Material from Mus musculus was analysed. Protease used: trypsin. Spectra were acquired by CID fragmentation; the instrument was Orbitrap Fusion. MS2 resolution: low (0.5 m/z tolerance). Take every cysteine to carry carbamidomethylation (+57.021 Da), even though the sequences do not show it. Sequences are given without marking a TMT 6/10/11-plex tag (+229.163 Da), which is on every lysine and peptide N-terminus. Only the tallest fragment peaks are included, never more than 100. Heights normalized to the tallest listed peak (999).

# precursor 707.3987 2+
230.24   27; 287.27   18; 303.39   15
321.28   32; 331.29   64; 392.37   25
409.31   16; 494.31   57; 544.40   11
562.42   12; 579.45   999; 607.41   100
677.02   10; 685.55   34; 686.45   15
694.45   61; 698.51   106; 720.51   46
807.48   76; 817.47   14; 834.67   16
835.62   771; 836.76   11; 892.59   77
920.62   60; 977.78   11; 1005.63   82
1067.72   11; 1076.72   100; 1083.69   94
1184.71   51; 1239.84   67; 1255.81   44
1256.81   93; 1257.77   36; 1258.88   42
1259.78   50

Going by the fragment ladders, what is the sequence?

The uncharged mass of the precursor at m/z 707.3987 (2+) is 1412.783 Da.

The y ions, taken from the C-terminus, build up from water plus a proton (19.018):
y ion 409.31: +390.29 = an unassigned stretch
y ion 579.45: +170.14 = a mass that would fit A + V, or G + L/I
y ion 694.45: +115.00 = D
y ion 807.48: +113.03 = L/I
y ion 920.62: +113.14 = L/I
y ion 1083.69: +163.07 = Y
Subtract the last y ion from the whole peptide (MH+): 330.10 = T with the terminal +229.16

b ladder (N-terminus first), start = proton (1.007):
b1 331.29: +330.28 = T with the terminal +229.16
b2 494.31: +163.02 = Y
b3 607.41: +113.10 = L/I
b4 720.51: +113.10 = L/I
b5 835.62: +115.11 = D
b6 892.59: +56.97 = G
b7 1005.63: +113.04 = L/I
b8 1076.72: +71.09 = A
b9 1239.84: +163.12 = Y
Step from the final b ion to the whole peptide (MH+ - H2O): 155.94 = R

The assignment is TYLLDGIAYR, and calculation gives its mass as 1412.787 Da. Note that the steps do not separate L from I.

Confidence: confident
Peak assignments: 409.31 (y3 +AYR), 579.45 (y5 +GI), 694.45 (y6 +D), 807.48 (y7 +L), 920.62 (y8 +L), 1083.69 (y9 +Y), 331.29 (b1 +T), 494.31 (b2 +Y), 607.41 (b3 +L), 720.51 (b4 +L), 835.62 (b5 +D), 892.59 (b6 +G), 1005.63 (b7 +I), 1076.72 (b8 +A), 1239.84 (b9 +Y), 321.28 (y2-NH3), 392.37 (y3-NH3), 562.42 (y5-NH3), 698.51 (parent-H2O 2+), 836.76 (b5 iso1)